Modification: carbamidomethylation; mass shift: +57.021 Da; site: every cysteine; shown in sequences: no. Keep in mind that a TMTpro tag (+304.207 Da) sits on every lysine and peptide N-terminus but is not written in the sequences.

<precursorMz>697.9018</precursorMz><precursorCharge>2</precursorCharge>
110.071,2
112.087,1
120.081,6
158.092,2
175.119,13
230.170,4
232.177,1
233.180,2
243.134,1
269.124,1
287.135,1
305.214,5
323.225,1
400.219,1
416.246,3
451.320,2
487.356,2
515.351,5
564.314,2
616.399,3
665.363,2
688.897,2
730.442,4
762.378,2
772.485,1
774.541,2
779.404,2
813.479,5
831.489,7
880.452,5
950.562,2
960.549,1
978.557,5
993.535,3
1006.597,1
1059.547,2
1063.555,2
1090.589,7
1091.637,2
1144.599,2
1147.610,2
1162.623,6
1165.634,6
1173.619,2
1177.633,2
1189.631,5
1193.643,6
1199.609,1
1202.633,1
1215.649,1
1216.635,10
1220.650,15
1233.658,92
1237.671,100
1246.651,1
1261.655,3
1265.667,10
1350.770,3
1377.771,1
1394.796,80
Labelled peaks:
175.119	y1 +R
564.314	y4 +FLE
665.363	y5 +T
779.404	y6 +N
880.452	y7 +T
993.535	y8 +I
515.351	b2 +PI
616.399	b3 +T
730.442	b4 +N
831.489	b5 +T
978.557	b6 +F
1091.637	b7 +L
158.092	y1-NH3
287.135	y2-NH3
400.219	y3-NH3
762.378	y6-NH3
813.479	b5-H2O
960.549	b6-H2O
487.356	a2
950.562	a6
688.897	parent-H2O(2+)
1394.796	parent
112.087	immonium R-NH3
120.081	immonium F
305.214	whole tag
Ranked matches:
* PITNTFLER, 99%
Precursor mass error: +0.0 ppm
Intensity explained: 35%
Cleavages seen: 8 of 8
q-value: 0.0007
Protein: Amine oxidase [flavin-containing] B (Maob, P19643)
Organism: Rattus norvegicus
Precursor neutral mass: 1393.789 Da

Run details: Biological source: Rattus norvegicus. Proteins were subjected to digestion with trypsin. Data were collected on Q Exactive HF.